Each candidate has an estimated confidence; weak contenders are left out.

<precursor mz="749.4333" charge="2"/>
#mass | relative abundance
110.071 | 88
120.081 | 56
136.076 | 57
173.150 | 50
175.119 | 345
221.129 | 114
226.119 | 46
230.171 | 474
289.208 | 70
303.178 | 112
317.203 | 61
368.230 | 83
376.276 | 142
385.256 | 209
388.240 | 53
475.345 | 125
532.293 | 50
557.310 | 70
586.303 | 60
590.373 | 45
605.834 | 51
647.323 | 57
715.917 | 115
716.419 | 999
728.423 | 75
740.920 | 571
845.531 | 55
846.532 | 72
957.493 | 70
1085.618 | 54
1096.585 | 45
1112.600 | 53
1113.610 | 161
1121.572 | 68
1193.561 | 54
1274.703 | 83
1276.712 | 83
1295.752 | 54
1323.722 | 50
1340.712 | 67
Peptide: (+229.16)-RQEELVEPLR 90%
Molecular formula: C62[13C]4H113N18[15N]O20
Error: +0.4 ppm
Intensity explained: 41%
Cleavages seen: 4 of 9
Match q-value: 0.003
From protein: PRC-barrel domain-containing protein (Synpcc7942_2044, Q31LJ5)
Residues: 228-237
Species: Synechococcus elongatus
Order taken from the database: Q2-E7
Matched peaks:
740.920: precursor-NH3++
230.171: intact tag
175.119: y1
385.256: y3
1113.610: b7
368.230: y3-NH3
557.310: b7++
1085.618: a7
1112.600: y9
605.834: b8++
1096.585: b7-NH3

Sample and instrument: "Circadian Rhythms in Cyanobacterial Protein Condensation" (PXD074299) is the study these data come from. The sample analysed here came from Synechococcus elongatus PCC 7942 = FACHB-805. Protein digestion was performed with trypsin. Mass spectrometer: Orbitrap Fusion Lumos. Fragmentation method: HCD.